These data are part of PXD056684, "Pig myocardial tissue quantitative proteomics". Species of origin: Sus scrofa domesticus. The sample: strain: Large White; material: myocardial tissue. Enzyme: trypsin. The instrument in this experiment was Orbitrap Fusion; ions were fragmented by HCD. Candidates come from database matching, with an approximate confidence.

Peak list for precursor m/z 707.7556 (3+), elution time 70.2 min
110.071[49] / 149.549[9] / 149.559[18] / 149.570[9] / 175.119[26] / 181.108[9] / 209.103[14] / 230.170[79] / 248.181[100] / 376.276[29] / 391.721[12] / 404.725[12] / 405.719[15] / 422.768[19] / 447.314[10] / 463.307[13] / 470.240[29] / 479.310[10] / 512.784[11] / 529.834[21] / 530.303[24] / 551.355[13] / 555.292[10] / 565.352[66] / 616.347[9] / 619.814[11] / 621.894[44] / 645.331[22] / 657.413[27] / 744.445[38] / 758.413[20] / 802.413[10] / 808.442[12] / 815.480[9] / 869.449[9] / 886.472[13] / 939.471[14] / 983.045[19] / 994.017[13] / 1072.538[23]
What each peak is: y1 +K(tmt) (376.276), y5 (808.442), y5^2+ (404.725), b3^2+ +(tmt)-QK(tmt)E (422.768), b4^2+ +I (479.310), b5^2+ +T (529.834), b6^2+ +A (565.352), b7^2+ +L (621.894), b8^2+ +A (657.413), y5-64 (744.445), y6-64 (815.480), tag ion (230.170)
Shortlist:
* (tmt)-QK(tmt)EITALAPSTM(ox)K(tmt)	90%
* (tmt)-QK(tmt)EITALAP(ox)STMK(tmt)	5%
These differ only in where the modification sits.
PTMs: a TMT 6/10/11-plex tag on the N-terminus, a TMT 6/10/11-plex tag on K2, oxidation on M12 and a TMT 6/10/11-plex tag on K13
Calculated mass: 2120.2484 Da
Error: -1.6 ppm
Matched intensity: 41%
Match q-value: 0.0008
Observed mass: 2120.245 Da
Peptide ends: one end was not made by the enzyme
Stretches of unproven order: Q1-E3, P9-M12